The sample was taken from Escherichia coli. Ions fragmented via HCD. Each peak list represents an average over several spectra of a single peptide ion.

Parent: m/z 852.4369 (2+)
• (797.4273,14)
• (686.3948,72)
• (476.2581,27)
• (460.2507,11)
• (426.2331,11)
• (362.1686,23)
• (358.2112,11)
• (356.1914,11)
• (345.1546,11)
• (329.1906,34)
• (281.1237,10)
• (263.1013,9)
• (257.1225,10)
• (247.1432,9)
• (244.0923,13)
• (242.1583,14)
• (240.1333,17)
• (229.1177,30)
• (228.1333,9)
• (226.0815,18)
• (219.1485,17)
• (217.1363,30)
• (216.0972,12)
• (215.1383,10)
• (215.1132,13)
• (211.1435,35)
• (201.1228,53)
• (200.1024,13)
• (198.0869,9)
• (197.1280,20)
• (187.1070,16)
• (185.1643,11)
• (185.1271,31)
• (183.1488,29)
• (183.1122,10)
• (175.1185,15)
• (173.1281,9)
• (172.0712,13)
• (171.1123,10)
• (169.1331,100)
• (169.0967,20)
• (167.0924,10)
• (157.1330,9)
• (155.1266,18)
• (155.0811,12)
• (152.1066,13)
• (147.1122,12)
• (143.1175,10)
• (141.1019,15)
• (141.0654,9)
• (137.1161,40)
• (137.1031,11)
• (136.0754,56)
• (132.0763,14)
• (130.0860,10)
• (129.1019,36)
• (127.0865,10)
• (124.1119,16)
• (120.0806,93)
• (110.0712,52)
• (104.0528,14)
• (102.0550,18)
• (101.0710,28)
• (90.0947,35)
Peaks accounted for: 155.1266 [y1]; 242.1583 [y2]; 329.1906 [y3]; 476.2581 [y4]; 686.3948 [y6]; 137.1161 [y1-H2O]; 797.4273 [y7-NH3]; 217.1363 [a2]; 172.0712 [internal GGG]; 358.2112 [internal PLF]; 101.0710 [immonium Q]; 104.0528 [immonium M]; 120.0806 [immonium F]
Call: LMGGGAGFAQQPLFSSK[Label:13C(6)15N(2)]
Reliability: high, 90%
Competing matches: nothing close
Modified residues: a heavy SILAC label on K17; Elemental formula: C70[13C]6H118N18[15N]2O22S; Calculated monoisotopic mass: 1702.8592 Da; Matched intensity: 30%; Bond coverage: 5 of 16; From protein: UPF0441 protein YgiB (ygiB, P0ADT2); Protein positions: 134-150; Taxon: Escherichia coli; Stretches of unproven order: L1-Q11, P12-L13